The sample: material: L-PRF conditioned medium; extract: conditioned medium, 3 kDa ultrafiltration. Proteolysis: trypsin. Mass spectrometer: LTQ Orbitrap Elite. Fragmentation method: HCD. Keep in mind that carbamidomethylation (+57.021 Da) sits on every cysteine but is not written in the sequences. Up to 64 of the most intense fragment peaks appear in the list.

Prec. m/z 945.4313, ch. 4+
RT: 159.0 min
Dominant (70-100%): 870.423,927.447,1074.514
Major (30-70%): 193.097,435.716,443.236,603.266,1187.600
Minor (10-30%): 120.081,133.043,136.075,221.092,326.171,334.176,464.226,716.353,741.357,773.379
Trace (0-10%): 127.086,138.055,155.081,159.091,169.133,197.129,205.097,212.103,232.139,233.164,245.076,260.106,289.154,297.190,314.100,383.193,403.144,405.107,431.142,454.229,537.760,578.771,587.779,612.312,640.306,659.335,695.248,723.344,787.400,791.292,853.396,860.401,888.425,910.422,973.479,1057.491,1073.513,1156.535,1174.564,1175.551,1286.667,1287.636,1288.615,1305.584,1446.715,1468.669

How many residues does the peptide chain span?
34 residues long.

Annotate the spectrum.
imm F at 120.081, int. GP-CO at 127.086, imm C(cam) at 133.043, imm Y at 136.075, int. GP at 155.081, imm W at 159.091, int. PV-CO at 169.133, a2+ at 193.097, int. PV at 197.129, int. FG at 205.097, int. PN at 212.103, b2+ at 221.092, y2+ at 232.139, int. DE at 245.076, int. CV at 260.106, int. PVE at 326.171, b3+ at 334.176, int. PVEG at 383.193, int. TDAD at 403.144, int. DEC at 405.107, int. DADE at 431.142, y8++ at 435.716, y4+ at 443.236, int. PVEGA at 454.229, y9++ at 464.226, y10++ at 537.760, y5+ at 603.266, int. PVEGAW at 640.306, b6+ at 659.335, y7+ at 773.379, b8+ at 787.400, y8-NH3+ at 853.396, y8+ at 870.423, y9-NH3+ at 910.422, y9+ at 927.447, b9+ at 973.479, y10-NH3+ at 1057.491, b10+ at 1074.514, y11+ at 1187.600, y12+ at 1286.667

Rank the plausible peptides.
1) GYIPVEGAWTFGQTMYTDADECVIFGPGLCPNGR | near certain, 99%

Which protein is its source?
Latent-transforming growth factor beta-binding protein 2 (LTBP2, Q14767), residues 1468 to 1501.